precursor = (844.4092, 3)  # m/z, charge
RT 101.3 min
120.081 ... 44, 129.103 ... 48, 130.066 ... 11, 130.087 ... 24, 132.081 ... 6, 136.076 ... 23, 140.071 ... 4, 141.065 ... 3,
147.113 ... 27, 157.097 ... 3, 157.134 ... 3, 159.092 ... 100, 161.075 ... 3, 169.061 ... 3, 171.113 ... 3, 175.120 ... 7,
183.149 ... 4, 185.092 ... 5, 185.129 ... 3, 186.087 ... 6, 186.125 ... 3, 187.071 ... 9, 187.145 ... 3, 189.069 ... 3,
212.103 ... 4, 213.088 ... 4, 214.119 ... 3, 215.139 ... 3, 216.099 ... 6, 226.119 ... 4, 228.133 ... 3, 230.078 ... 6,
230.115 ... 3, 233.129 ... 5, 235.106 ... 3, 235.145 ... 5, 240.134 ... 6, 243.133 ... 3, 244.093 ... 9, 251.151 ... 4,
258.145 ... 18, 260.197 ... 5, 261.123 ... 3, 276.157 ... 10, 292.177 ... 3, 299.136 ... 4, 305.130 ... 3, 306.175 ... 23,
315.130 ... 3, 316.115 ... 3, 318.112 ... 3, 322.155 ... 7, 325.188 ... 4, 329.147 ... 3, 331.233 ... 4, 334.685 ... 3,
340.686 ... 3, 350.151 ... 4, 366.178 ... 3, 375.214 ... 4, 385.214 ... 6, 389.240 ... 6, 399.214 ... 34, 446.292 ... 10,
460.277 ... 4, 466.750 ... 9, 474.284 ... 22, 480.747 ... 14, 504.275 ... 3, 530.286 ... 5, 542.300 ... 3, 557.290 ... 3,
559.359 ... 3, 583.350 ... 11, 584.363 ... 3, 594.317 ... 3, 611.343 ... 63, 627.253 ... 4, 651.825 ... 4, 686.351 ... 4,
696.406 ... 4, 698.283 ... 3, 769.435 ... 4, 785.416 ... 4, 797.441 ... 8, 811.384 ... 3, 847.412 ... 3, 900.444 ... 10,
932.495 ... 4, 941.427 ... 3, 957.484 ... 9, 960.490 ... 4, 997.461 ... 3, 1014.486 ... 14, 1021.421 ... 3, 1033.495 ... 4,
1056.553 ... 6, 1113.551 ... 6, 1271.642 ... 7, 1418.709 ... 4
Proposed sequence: KVNAEGSVDNVFSQVC[Carbamidomethyl]THLDALK
Estimated confidence: 90%
Modified residues: carbamidomethylation on C16 | Calculated mass: 2530.2486 Da | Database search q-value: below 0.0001 | Species: Felis catus | Observed mass: 2530.206 Da | Residues the ladder does not order: K1-E5, G6-S7, S13-Q14, C16-T17, H18-D20
Peak labels: [(120.081, "imm(F)"), (129.103, "y1-H2O"), (130.087, "y1-NH3"), (147.113, "y1"), (260.197, "y2"), (315.130, "int NAE"), (325.188, "b3-NH3"), (329.147, "int VDN"), (331.233, "y3"), (366.178, "int HLD"), (542.300, "b5"), (686.351, "b7"), (696.406, "y6"), (785.416, "b8"), (900.444, "b9"), (957.484, "y8"), (997.461, "b10-NH3"), (1014.486, "b10"), (1056.553, "y9"), (1113.551, "b11"), (1271.642, "y11"), (1418.709, "y12")]
Likely co-fragmented peptide: RAFVHWYVGEGMEEGEFSEAREDMAALEK (4+, m/z 844.14): y2 276.157, b3 375.214, y3 389.240, y4 460.277, b4 474.284, b5 611.343, b7 960.490

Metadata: Sample from Felis catus. Resource study building a PeptideAtlas of the domestic cat proteome from immortalized feline cell lines, several tissues and serum using DDA proteomics. Tissues come from a single healthy cat, acquired as technical replicate runs; the aim is identification coverage, not comparison between groups. Recorded for this sample: material: brain tissue; health: healthy. Enzyme: trypsin. Run on Q Exactive HF, fragmented with HCD.